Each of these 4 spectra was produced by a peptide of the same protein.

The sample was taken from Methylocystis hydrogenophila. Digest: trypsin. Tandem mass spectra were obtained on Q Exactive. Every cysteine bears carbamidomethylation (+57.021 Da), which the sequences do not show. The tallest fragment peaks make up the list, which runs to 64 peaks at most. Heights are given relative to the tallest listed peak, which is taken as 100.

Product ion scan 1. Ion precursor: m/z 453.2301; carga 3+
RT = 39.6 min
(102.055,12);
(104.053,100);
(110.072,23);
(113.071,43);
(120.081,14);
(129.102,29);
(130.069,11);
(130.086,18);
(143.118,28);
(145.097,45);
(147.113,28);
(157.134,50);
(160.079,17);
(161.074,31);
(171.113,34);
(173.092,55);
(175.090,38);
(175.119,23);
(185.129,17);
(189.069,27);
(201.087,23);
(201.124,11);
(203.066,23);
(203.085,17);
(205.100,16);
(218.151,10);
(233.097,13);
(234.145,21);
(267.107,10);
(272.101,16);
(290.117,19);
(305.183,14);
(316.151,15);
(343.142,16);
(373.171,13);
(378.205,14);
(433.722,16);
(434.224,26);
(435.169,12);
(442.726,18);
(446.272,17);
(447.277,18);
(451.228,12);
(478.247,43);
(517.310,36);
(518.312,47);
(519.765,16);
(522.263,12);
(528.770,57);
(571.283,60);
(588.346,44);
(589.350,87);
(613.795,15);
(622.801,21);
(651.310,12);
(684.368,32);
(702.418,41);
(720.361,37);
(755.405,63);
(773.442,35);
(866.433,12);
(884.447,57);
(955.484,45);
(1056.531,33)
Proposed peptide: LGMTAEAIHEASK
Match probability: 99%
Peak annotations: 147.113 = y1 +K | 234.145 = y2 +S | 305.183 = y3 +A | 434.224 = y4 +E | 571.283 = y5 +H | 684.368 = y6 +I | 755.405 = y7 +A | 378.205 = y7 2+ | 884.447 = y8 +E | 442.726 = y8 2+ | 955.484 = y9 +A | 478.247 = y9 2+ | 1056.531 = y10 +T | 528.770 = y10 2+ | 622.801 = y12 2+ +GM | 171.113 = b2 +LG | 129.102 = y1-H2O | 130.086 = y1-NH3 | 866.433 = y8-H2O | 433.722 = y8-H2O 2+ | 519.765 = y10-H2O 2+ | 613.795 = y12-H2O 2+ | 143.118 = a2 | 145.097 = internal TA-CO | 157.134 = internal AI-CO | 161.074 = internal GM-CO | 173.092 = internal TA | 185.129 = internal AI | 189.069 = internal GM | 201.087 = internal AE | 205.100 = internal MT-CO | 233.097 = internal MT | 267.107 = internal HE | 290.117 = internal GMT | 373.171 = internal TAEA | 451.228 = internal EAIH | 102.055 = immonium E | 104.053 = immonium M | 110.072 = immonium H
Apparently also in the isolation window: SDIAASLAR/2 at m/z 452.25, with 175.119 = y1 | 203.066 = b2 | 316.151 = b3 | 446.272 = y4 | 517.310 = y5 | 588.346 = y6

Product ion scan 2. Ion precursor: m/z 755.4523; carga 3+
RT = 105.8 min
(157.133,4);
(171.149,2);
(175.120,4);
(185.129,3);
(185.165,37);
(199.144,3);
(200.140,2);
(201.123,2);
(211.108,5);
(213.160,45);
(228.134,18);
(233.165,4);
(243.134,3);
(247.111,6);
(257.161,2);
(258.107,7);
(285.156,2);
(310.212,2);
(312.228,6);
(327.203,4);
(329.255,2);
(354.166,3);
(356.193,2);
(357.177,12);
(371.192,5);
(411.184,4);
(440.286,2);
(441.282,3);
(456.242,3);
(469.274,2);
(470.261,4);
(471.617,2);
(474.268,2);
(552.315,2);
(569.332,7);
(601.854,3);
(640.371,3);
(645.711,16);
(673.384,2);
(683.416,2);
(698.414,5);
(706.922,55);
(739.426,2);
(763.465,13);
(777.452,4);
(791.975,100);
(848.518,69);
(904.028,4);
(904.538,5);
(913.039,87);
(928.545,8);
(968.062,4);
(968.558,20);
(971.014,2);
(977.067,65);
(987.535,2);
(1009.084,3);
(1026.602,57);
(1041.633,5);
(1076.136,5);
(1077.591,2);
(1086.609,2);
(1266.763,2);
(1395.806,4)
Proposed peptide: IVVQELGLPLVVRPSYVLGGR
Match probability: 99%
Peak annotations: 175.120 = y1 +R | 552.315 = y10 2+ | 601.854 = y11 2+ +V | 706.922 = y13 2+ +PL | 763.465 = y14 2+ +L | 791.975 = y15 2+ +G | 848.518 = y16 2+ +L | 913.039 = y17 2+ +E | 977.067 = y18 2+ +Q | 1026.602 = y19 2+ +V | 1076.136 = y20 2+ +V | 213.160 = b2 +IV | 312.228 = b3 +V | 440.286 = b4 +Q | 569.332 = b5 +E | 987.535 = y9-NH3 | 1086.609 = y10-NH3 | 1395.806 = y13-NH3 | 698.414 = y13-NH3 2+ | 904.028 = y17-H2O 2+ | 968.062 = y18-H2O 2+ | 968.558 = y18-NH3 2+ | 185.165 = a2 | 171.149 = internal VV-CO | 199.144 = internal VV | 200.140 = internal VQ-CO | 228.134 = internal VQ | 243.134 = internal EL | 258.107 = internal QE | 310.212 = internal PLV | 327.203 = internal VVQ | 357.177 = internal VQE | 371.192 = internal QEL | 456.242 = internal VVQE | 470.261 = internal VQEL | 904.538 = y17-H2O 2+ isotope

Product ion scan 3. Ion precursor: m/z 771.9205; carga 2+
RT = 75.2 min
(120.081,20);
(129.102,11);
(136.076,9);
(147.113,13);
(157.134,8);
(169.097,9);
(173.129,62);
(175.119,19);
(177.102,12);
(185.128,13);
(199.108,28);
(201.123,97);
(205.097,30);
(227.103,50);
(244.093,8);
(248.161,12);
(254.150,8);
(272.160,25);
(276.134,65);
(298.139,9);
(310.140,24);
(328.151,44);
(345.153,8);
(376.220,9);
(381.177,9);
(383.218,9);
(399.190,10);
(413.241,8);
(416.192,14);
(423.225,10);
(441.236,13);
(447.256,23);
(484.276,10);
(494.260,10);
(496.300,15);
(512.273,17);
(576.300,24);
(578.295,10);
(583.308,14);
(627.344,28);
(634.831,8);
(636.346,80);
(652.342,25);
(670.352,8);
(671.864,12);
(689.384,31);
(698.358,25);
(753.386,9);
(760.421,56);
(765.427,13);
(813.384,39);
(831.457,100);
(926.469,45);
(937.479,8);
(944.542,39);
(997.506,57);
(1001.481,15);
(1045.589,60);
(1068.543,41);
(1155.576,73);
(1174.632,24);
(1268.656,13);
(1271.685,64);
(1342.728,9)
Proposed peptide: SLAPETIAALEAQTK
Match probability: 99%
Peak annotations: 147.113 = y1 +K | 248.161 = y2 +T | 376.220 = y3 +Q | 447.256 = y4 +A | 576.300 = y5 +E | 689.384 = y6 +L | 760.421 = y7 +A | 831.457 = y8 +A | 944.542 = y9 +I | 1045.589 = y10 +T | 1174.632 = y11 +E | 1271.685 = y12 +P | 636.346 = y12 2+ | 1342.728 = y13 +A | 671.864 = y13 2+ | 201.123 = b2 +SL | 272.160 = b3 +A | 129.102 = y1-H2O | 627.344 = y12-H2O 2+ | 254.150 = b3-H2O | 173.129 = a2 | 157.134 = internal LA-CO | 169.097 = internal AP | 185.128 = internal LA | 199.108 = internal PE-CO | 227.103 = internal PE | 298.139 = internal APE | 310.140 = internal PET-H2O | 328.151 = internal PET | 399.190 = internal APET | 441.236 = internal PETI | 512.273 = internal PETIA | 583.308 = internal PETIAA
Apparently also in the isolation window: GFALSAALDSDIAHR/2 at m/z 772.40, with 175.119 = y1 | 205.097 = b2 | 276.134 = b3 | 383.218 = y3 | 496.300 = y4 | 698.358 = y6 | 813.384 = y7 | 926.469 = y8 | 997.506 = y9 | 1068.543 = y10 | 1155.576 = y11 | 1268.656 = y12

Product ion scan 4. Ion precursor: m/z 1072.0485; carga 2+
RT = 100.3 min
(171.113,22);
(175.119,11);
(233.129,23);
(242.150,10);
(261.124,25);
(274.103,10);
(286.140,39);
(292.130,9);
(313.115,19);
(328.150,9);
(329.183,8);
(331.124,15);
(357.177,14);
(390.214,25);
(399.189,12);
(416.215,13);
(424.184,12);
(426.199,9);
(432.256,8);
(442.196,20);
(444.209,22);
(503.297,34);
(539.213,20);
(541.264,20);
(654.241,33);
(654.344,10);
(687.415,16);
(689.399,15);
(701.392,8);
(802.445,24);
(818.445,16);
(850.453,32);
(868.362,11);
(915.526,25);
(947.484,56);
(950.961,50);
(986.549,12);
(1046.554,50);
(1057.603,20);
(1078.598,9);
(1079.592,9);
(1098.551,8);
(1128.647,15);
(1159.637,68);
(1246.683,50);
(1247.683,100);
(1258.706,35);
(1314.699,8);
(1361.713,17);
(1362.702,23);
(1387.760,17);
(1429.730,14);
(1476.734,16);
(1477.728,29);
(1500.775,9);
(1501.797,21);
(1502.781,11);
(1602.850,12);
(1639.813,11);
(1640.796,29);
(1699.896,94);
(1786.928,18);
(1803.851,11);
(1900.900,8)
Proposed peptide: GIDASPTNEVLVEESVLGWK
Match probability: 99%
Peak annotations: 390.214 = y3 +GWK | 503.297 = y4 +L | 689.399 = y6 +SV | 818.445 = y7 +E | 947.484 = y8 +E | 1046.554 = y9 +V | 1159.637 = y10 +L | 1258.706 = y11 +V | 1387.760 = y12 +E | 1501.797 = y13 +N | 1602.850 = y14 +T | 1699.896 = y15 +P | 850.453 = y15 2+ | 1786.928 = y16 +S | 171.113 = b2 +GI | 286.140 = b3 +D | 357.177 = b4 +A | 444.209 = b5 +S | 541.264 = b6 +P | 1640.796 = b16 | 426.199 = b5-H2O | 868.362 = b9-NH3 | 329.183 = a4 | 416.215 = a5 | 274.103 = internal DAS | 442.196 = internal PTNE | 654.344 = internal PTNEVL

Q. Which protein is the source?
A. Carbamoyl phosphate synthase large chain (carB, A0A3G8M6W3, Methylocystis rosea).

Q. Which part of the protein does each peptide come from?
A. GIDASPTNEVLVEESVLGWK (200-219), LGMTAEAIHEASK (452-464), IVVQELGLPLVVRPSYVLGGR (718-738), SLAPETIAALEAQTK (836-850).

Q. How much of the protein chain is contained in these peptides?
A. 6%, that is 69 of 1112 residues.